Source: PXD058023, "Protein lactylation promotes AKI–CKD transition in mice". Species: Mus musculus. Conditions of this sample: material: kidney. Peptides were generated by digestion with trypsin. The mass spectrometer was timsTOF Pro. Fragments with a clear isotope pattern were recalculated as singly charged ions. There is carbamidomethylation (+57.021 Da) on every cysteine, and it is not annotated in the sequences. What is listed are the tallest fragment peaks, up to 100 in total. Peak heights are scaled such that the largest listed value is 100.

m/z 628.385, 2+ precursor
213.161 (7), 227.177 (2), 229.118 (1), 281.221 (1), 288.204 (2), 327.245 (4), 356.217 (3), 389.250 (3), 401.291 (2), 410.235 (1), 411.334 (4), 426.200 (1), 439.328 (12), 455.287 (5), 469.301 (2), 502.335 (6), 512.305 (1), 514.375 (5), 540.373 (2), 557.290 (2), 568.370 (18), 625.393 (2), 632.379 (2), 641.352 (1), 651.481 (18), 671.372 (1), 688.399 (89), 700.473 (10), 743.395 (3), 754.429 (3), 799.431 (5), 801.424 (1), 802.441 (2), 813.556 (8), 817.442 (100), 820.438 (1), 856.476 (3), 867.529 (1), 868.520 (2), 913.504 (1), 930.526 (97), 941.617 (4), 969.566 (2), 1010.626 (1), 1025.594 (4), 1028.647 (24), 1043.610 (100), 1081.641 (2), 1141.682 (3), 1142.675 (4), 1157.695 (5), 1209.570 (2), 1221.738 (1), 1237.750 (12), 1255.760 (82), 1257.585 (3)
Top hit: LVILEGELK[hydroxyisobutyryl]R 90%
Modified residues: hydroxyisobutyrylation on K9; Monoisotopic mass: 1254.7547 Da; Matched intensity: 81%; Cleavages seen: 9 of 9; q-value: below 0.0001; Protein's organism: Mus musculus
Matched peaks: 389.25 y2+ +K[hydroxyisobutyryl]R; 502.34 y3+ +L; 688.40 y5+ +GE; 817.44 y6+ +E; 930.53 y7+ +L; 1043.61 y8+ +I; 1142.68 y9+ +V; 213.16 b2+ +LV; 439.33 b4+ +IL; 568.37 b5+ +E; 625.39 b6+ +G; 754.43 b7+ +E; 1081.64 b9+ +LK[hydroxyisobutyryl]; 671.37 y5-NH3+; 799.43 y6-H2O+; 913.50 y7-NH3+; 1025.59 y8-H2O+; 411.33 a4+; 540.37 a5+; 1255.76 parent+; 227.18 internal IL; 356.22 internal ILE; 455.29 internal VILE